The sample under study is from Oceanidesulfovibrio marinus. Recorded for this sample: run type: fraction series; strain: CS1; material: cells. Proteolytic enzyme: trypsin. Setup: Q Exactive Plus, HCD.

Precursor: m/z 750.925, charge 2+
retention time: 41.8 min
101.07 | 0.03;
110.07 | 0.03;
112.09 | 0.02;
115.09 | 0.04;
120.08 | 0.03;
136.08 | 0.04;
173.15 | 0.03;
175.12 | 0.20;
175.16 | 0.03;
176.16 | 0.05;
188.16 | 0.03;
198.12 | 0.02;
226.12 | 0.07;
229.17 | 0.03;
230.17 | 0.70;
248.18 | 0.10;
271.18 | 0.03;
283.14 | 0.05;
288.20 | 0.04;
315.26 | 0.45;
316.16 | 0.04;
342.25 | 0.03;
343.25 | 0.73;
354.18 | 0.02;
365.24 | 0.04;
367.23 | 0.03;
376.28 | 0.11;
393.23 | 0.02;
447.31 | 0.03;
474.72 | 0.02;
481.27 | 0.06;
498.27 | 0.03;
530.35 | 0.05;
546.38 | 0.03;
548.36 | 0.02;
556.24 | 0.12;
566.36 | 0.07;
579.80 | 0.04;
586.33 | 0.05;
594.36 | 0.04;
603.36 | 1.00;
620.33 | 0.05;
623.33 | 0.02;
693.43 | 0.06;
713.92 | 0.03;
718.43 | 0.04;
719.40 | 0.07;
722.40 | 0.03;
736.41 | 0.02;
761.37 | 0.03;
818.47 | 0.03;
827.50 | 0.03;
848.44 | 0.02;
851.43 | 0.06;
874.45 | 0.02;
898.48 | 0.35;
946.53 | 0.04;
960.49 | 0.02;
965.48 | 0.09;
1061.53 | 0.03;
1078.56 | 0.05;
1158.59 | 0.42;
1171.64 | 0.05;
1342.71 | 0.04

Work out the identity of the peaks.
603.36 y5; 343.25 b1; 230.17 whole tag; 315.26 a1; 1158.59 y11; 898.48 b7; 175.12 y1; 556.24 int(PTGAND); 586.33 y5-NH3; 579.80 y11²⁺; 316.16 int(PFA); 288.20 y2; 120.08 imm(F); 271.18 y2-NH3; 1061.53 y10; 112.09 imm(R-NH3); 960.49 y9

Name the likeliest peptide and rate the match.
* (tmt)-IPTGANDPFALR (near certain, 99%)

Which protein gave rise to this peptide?
Glycine--tRNA ligase beta subunit (glyS, A0A6M4X901), residues 468 to 479.

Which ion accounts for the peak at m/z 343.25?
Assignment for m/z 343.25: b1, i.e. the first residue (I), charge 1+.